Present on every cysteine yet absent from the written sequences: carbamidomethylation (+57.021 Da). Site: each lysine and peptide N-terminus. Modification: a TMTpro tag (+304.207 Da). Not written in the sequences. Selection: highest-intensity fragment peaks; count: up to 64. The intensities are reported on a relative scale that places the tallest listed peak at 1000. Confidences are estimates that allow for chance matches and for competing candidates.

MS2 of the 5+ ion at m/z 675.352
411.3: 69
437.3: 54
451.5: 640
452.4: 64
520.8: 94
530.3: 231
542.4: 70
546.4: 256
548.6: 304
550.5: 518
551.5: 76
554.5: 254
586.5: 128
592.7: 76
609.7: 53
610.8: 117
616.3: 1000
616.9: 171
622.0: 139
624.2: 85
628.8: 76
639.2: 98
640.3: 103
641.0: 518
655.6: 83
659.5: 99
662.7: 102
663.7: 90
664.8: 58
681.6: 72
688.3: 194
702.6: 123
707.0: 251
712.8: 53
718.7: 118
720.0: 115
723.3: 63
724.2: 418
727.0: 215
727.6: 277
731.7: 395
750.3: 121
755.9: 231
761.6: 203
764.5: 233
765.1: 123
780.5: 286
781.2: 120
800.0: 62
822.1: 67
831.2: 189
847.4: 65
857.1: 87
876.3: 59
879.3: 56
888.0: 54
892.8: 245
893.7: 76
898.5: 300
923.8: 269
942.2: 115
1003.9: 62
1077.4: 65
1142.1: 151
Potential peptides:
1. AYHEQLTVAEITNACFEPANQMVK (99%)
Mods: only the fixed ones | Theoretical neutral mass: 3371.7139 Da | Bonds covered: 12 of 23 | Measured neutral mass: 3371.724 Da | Residues the ladder does not order: A1-V8, A9-E10, P18-Q21
Matched peaks: 451.5 is y1, 550.5 is y2, 681.6 is y3, 546.4 is y7(2+), 764.5 is y10(2+), 800.0 is y11(2+), 857.1 is y12(2+), 624.2 is b8(2+), 724.2 is b10(2+), 780.5 is b11(2+), 831.2 is b12(2+), 888.0 is b13(2+), 1003.9 is b15(2+), 1077.4 is b16(2+), 822.1 is b12-H2O(2+), 879.3 is b13-H2O(2+), 923.8 is b14(2+) or y5, 452.4 is y1 iso1, 551.5 is y2 iso1

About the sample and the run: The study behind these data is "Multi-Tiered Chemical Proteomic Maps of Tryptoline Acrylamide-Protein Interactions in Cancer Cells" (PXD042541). The sample comes from Homo sapiens. The study maps protein targets of stereochemically defined, alkyne-tagged tryptoline acrylamide electrophiles (stereoprobes) in human cancer cells. It combines protein-directed and cysteine-directed activity-based protein profiling of compound-treated cells. Each run appears to combine several compound treatments in one multiplexed sample. The sample: strain: Ramos; material: cells. The enzyme used for digestion was trypsin. These are CID spectra. Expect fragment mass errors of up to 0.5 m/z.